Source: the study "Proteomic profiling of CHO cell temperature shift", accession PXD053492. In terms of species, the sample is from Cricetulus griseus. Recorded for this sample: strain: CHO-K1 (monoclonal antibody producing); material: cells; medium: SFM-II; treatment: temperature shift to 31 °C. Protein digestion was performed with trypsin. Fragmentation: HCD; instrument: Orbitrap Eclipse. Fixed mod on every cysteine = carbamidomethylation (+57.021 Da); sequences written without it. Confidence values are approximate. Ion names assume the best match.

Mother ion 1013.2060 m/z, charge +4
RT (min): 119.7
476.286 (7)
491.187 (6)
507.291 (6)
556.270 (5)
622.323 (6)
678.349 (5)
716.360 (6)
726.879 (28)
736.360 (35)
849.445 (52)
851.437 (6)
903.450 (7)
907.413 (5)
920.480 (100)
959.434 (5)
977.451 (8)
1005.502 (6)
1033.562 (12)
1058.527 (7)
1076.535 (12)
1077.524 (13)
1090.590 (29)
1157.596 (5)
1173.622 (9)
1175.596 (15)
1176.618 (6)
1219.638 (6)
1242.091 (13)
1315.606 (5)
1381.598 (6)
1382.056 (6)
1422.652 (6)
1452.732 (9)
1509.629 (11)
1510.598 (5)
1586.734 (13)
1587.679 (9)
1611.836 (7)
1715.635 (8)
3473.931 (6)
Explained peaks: 507.291 y4, 622.323 y5 +D, 736.360 y6 +N, 849.445 y7 +L, 920.480 y8 +A, 1033.562 y9 +I, 1090.590 y10 +G, 977.451 b9, 1076.535 b10 +V, 1175.596 b11 +V, 1422.652 b13 +SC, 903.450 y8-NH3, 716.360 b7-H2O, 959.434 b9-H2O, 1058.527 b10-H2O, 1157.596 b11-H2O, 491.187 internal-NDNF
What it could be:
1. GILGYTEDQVVSCNFNSDSHSSTFDAGAGIALNDNFVK (0.90)
Modifications: only the fixed ones
Monoisotopic mass: 4048.8385 Da
Bonds covered: 11 of 37
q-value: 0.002
Observed mass: 4048.795 Da